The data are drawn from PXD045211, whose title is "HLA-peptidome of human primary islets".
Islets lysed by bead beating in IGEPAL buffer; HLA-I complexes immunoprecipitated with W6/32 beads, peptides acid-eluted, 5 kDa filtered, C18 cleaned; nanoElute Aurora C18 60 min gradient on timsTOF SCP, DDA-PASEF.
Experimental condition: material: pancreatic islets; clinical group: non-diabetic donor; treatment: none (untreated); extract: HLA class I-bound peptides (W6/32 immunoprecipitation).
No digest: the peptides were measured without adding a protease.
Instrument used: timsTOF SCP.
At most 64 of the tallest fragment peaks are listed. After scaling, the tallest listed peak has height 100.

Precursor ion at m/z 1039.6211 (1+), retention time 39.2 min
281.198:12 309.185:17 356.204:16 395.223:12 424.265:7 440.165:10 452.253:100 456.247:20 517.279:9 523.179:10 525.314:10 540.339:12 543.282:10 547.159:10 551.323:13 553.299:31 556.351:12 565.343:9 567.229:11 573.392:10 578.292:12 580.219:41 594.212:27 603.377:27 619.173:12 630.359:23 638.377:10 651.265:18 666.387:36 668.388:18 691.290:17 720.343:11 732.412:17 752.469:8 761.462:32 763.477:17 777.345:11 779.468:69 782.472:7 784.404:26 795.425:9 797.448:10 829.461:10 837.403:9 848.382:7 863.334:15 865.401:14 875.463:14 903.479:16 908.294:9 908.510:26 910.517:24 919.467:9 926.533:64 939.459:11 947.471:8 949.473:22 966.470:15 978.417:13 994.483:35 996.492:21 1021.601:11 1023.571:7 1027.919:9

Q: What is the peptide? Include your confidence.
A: LPPEKTLEL
Certainty: 99%

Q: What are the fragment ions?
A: 452.253 = PPEK internal | 456.247 = PEKT internal | 553.299 = PPEKT internal | 565.343 = b5+ | 603.377 = y5+ | 666.387 = b6+ | 732.412 = y6+ | 761.462 = b7-H2O+ | 779.468 = b7+ | 829.461 = y7+ | 908.510 = b8+ | 926.533 = y8+ | 1021.601 = parent-H2O+

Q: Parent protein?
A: Microtubule-associated tumor suppressor 1 (MTUS1, Q9ULD2), residues 897 to 905.

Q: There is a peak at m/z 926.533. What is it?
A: The peak at m/z 926.533 is y8+: the last 8 residues (PPEKTLEL), charge 1+.

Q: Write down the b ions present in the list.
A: b5, b6, b7 and b8.

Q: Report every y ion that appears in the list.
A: y5, y6, y7 and y8.